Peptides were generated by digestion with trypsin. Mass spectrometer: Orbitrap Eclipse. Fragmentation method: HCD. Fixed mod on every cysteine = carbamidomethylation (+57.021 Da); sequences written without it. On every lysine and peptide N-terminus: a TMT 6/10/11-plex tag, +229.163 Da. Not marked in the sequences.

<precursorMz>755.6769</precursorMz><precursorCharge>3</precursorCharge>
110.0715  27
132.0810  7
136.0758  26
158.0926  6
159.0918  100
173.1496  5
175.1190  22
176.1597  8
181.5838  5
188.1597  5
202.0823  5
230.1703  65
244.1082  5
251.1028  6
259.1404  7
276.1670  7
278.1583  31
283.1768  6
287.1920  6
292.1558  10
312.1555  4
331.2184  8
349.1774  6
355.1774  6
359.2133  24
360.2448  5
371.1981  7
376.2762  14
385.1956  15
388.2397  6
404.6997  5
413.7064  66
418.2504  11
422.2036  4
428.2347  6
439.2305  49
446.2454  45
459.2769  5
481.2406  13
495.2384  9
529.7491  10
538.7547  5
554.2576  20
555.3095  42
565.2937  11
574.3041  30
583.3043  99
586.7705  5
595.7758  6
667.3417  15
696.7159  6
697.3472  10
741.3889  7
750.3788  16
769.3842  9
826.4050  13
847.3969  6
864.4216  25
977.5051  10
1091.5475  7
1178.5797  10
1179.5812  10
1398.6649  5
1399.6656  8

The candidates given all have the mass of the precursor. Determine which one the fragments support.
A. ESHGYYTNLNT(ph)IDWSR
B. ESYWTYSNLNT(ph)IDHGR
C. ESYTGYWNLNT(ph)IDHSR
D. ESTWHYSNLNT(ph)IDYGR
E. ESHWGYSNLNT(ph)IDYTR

The answer is E. Matched fragment ions of the b and y series: 5 for A, 3 for B, 3 for C, 4 for D and 16 for E.

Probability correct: 0.99
Ion assignments: 175.1190 is y1 | 276.1670 is y2 | 439.2305 is y3 | 554.2576 is y4 | 667.3417 is y5 | 359.2133 is b1 | 446.2454 is b2 | 583.3043 is b3 | 292.1558 is b3 2+ | 769.3842 is b4 | 385.1956 is b4 2+ | 826.4050 is b5 | 413.7064 is b5 2+ | 495.2384 is b6 2+ | 538.7547 is b7 2+ | 595.7758 is b8 2+ | 158.0926 is y1-NH3 | 259.1404 is y2-NH3 | 422.2036 is y3-NH3 | 750.3788 is y6-H3PO4 | 864.4216 is y7-H3PO4 | 977.5051 is y8-H3PO4 | 1091.5475 is y9-H3PO4 | 1178.5797 is y10-H3PO4 | 1398.6649 is y12-H3PO4 | 428.2347 is b2-H2O | 565.2937 is b3-H2O | 404.6997 is b5-H2O 2+ | 529.7491 is b7-H2O 2+ | 586.7705 is b8-H2O 2+ | 1399.6656 is b10-H2O | 331.2184 is a1 | 418.2504 is a2 | 555.3095 is a3 | 741.3889 is a4 | 202.0823 is internal-SN | 244.1082 is internal-WG | 251.1028 is internal-YS | 110.0715 is Imm-H | 136.0758 is Imm-Y | 159.0918 is Imm-W | 230.1703 is tag ion | 1179.5812 is y10-H3PO4 isotope